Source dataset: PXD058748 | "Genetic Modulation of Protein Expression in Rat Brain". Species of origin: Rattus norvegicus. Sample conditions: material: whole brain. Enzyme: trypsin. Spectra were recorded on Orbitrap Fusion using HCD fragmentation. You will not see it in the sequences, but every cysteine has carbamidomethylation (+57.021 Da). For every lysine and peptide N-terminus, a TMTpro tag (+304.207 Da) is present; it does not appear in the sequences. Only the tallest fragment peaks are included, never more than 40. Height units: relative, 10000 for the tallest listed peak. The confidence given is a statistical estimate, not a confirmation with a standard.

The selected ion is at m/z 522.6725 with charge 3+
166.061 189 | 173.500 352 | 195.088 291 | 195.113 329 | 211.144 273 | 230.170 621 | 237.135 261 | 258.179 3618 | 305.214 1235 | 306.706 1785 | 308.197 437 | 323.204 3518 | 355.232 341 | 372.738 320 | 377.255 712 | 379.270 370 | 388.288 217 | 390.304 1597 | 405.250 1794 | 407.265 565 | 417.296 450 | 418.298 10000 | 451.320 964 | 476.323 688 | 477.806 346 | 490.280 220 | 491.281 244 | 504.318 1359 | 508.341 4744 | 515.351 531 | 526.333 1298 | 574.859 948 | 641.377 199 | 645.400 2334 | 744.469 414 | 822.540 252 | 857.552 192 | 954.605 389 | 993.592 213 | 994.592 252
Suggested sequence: IPPPLVHGK (99%)
Mods: only the fixed ones
Theoretical neutral mass: 1564.9950 Da
Precursor error: +0.4 ppm
Intensity explained: 77%
Labelled peaks: 195.088 = internal HG, 195.113 = internal PP, 211.144 = internal PL, 237.135 = internal VH, 305.214 = intact tag, 308.197 = internal PPL, 323.204 = y3(2+), 372.738 = y4(2+), 390.304 = a1, 405.250 = internal PPPL, 407.265 = internal PPLV, 418.298 = b1, 451.320 = y1, 477.806 = y6(2+), 504.318 = internal PPPLV, 508.341 = y2, 515.351 = b2, 526.333 = y7(2+), 574.859 = y8(2+), 641.377 = internal PPPLVH, 645.400 = y3, 744.469 = y4, 822.540 = b5, 857.552 = y5, 954.605 = y6